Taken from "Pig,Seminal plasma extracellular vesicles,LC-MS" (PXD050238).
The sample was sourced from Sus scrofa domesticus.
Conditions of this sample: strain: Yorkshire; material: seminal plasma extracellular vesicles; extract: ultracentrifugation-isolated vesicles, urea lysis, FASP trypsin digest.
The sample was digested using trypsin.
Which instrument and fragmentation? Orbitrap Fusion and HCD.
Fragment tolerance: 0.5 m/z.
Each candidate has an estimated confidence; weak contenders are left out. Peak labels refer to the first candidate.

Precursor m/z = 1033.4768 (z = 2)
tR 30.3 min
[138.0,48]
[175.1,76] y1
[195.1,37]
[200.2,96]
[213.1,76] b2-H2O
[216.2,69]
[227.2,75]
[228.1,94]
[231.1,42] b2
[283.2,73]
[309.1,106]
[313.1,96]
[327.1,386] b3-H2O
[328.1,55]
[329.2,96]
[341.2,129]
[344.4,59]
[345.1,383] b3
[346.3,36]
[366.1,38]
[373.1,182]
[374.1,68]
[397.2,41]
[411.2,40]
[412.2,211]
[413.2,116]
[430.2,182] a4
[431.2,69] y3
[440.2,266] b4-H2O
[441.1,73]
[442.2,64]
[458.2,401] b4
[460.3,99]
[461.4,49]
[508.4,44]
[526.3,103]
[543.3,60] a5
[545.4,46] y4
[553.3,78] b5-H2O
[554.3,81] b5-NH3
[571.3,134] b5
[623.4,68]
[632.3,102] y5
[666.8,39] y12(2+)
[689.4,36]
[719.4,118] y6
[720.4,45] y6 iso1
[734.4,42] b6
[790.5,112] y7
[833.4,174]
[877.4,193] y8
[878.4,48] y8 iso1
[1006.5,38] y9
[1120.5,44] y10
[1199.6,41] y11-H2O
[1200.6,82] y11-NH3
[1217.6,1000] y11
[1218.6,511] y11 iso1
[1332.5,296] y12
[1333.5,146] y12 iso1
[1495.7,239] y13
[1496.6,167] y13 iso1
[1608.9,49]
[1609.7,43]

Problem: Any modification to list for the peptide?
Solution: The answer is no.

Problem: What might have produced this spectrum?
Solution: {"ETNLLYDPNESASSNQQR": 0.99}

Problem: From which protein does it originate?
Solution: Glutamyl aminopeptidase (ENPEP, Q95334), residues 359 to 376 (shared; other genes: 1).

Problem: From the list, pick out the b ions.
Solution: b2, b3, b4, b5 and b6.

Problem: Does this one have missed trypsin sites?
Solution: Missed cleavages: none.

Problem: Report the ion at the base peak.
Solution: For m/z 1217.6, the assignment is y11: the last 11 residues (PNESASSNQQR), charge 1+.